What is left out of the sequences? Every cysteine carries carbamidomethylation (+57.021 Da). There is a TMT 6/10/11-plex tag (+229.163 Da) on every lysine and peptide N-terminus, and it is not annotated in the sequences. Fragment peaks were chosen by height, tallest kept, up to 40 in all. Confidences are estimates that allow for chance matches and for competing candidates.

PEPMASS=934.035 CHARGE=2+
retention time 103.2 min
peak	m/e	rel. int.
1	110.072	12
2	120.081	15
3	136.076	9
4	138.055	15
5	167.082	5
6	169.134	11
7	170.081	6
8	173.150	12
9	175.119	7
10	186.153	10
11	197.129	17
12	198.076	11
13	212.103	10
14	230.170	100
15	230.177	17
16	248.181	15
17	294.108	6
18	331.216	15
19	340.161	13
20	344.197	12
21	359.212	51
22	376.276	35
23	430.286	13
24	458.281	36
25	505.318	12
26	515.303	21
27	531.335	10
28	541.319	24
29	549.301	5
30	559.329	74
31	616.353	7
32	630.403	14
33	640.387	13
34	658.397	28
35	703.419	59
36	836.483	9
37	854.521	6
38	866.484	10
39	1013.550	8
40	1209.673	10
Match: EVTVPVFYPTEK (99%)
Formula: C83[13C]8H141N15[15N]2O24; Monoisotopic mass: 1866.0544 Da; Bond coverage: 9 of 11; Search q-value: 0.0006; Source protein: Cell surface glycoprotein MUC18 (MCAM, P43121); Position in protein: 240-251; Organism: Homo sapiens; Neutral mass: 1866.055 Da
Matched peaks:
376.28  y1 +K
505.32  y2 +E
703.42  y4 +PT
866.48  y5 +Y
1013.55  y6 +F
1209.67  y8 +PV
359.21  b1 +E
458.28  b2 +V
559.33  b3 +T
658.40  b4 +V
854.52  b6 +PV
541.32  b3-H2O
640.39  b4-H2O
331.22  a1
430.29  a2
531.34  a3
630.40  a4
169.13  internal VP-CO
197.13  internal VP
344.20  internal PVF
120.08  imm. F
136.08  imm. Y
230.17  whole tag

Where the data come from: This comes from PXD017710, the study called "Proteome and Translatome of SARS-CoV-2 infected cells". Sample origin: Homo sapiens. Methanol/chloroform precipitation, urea lysis, LysC/trypsin digestion, C18 SepPak desalting, TMT labelling, pooling, high-pH reversed-phase fractionation (8 fractions); Q Exactive HF. Experimental condition: run type: fraction series; material: cells; fraction: 5. Proteolytic enzyme: trypsin. MS2 spectra: HCD, acquired on Q Exactive HF.